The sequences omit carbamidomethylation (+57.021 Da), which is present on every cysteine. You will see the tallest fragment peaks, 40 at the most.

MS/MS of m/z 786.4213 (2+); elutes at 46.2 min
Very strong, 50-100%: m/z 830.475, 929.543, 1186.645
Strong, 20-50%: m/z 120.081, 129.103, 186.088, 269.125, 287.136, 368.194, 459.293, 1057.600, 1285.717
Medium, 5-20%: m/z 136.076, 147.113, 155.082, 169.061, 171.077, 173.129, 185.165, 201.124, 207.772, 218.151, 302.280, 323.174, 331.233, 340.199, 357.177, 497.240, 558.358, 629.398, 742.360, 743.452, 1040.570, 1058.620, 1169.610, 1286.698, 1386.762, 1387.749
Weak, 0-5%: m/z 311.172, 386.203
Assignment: GQTVEQVSNAVGALAK - 99%
Matched intensity: 78% | Backbone bonds with an ion: 12 of 15 | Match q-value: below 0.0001 | Source protein: Myosin-2 (MYH2, Q9UKX2) | Protein positions: 417-432 | Organism: Homo sapiens | Precursor neutral mass: 1570.828 Da | Stretches of unproven order: G1-Q2, S8-N9, G12-A13
Fragment annotation:
m/z 147.113: y1
m/z 218.151: y2
m/z 331.233: y3
m/z 459.293: y5
m/z 558.358: y6
m/z 629.398: y7
m/z 830.475: y9
m/z 929.543: y10
m/z 1057.600: y11
m/z 1186.645: y12
m/z 1285.717: y13
m/z 1386.762: y14
m/z 186.088: b2
m/z 287.136: b3
m/z 386.203: b4
m/z 129.103: y1-H2O
m/z 201.124: y2-NH3
m/z 1040.570: y11-NH3
m/z 1169.610: y12-NH3
m/z 169.061: b2-NH3
m/z 269.125: b3-H2O
m/z 368.194: b4-H2O
m/z 497.240: b5-H2O
m/z 357.177: int VEQ

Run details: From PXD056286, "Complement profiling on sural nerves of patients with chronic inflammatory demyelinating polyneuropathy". Taxon: Homo sapiens. Sample conditions: material: sural nerve. Digest: trypsin. Setup: Q Exactive HF, HCD.